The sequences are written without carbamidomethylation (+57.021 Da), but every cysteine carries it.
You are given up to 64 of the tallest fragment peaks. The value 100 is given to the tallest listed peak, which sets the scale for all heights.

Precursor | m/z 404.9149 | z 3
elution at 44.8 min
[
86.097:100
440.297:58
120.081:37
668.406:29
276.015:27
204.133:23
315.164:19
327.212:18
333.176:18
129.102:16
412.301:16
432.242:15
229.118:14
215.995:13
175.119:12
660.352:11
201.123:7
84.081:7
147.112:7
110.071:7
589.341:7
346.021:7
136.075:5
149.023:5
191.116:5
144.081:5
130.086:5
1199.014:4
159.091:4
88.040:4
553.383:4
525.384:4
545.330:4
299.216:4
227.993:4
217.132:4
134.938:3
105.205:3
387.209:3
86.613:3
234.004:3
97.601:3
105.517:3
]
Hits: {"RAVLLDLVEGK": "near certain"}
Chemical formula: C54H97N15O16
Calculated mass: 1211.7238 Da
Precursor error: -0.7 ppm
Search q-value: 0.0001
Neutral mass: 1211.723 Da
Residues the ladder does not order: R1-V3
Annotation:
[
86.097:100 <immonium L/I>
440.297:58 <b4>
120.081:37 <unassigned>
668.406:29 <b6>
276.015:27 <unassigned>
204.133:23 <y2>
315.164:19 <y3-18>
327.212:18 <b3>
333.176:18 <y3>
129.102:16 <y1-18>
412.301:16 <a4>
432.242:15 <y4>
229.118:14 <int. LD>
215.995:13 <unassigned>
175.119:12 <unassigned>
660.352:11 <y6>
201.123:7 <int. LD-28>
84.081:7 <immonium K-17>
147.112:7 <y1>
110.071:7 <unassigned>
589.341:7 <unassigned>
346.021:7 <unassigned>
136.075:5 <unassigned>
149.023:5 <unassigned>
191.116:5 <unassigned>
144.081:5 <unassigned>
130.086:5 <y1-17>
1199.014:4 <unassigned>
159.091:4 <unassigned>
88.040:4 <immonium D>
553.383:4 <b5>
525.384:4 <a5>
545.330:4 <y5>
299.216:4 <a3>
227.993:4 <unassigned>
217.132:4 <unassigned>
134.938:3 <unassigned>
105.205:3 <unassigned>
387.209:3 <unassigned>
86.613:3 <unassigned>
234.004:3 <unassigned>
97.601:3 <unassigned>
105.517:3 <unassigned>
]

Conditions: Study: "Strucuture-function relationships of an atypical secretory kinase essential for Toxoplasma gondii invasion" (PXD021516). Sampled organism(s): Toxoplasma gondii GT1. The digestion used trypsin. Which instrument? Q Exactive Plus.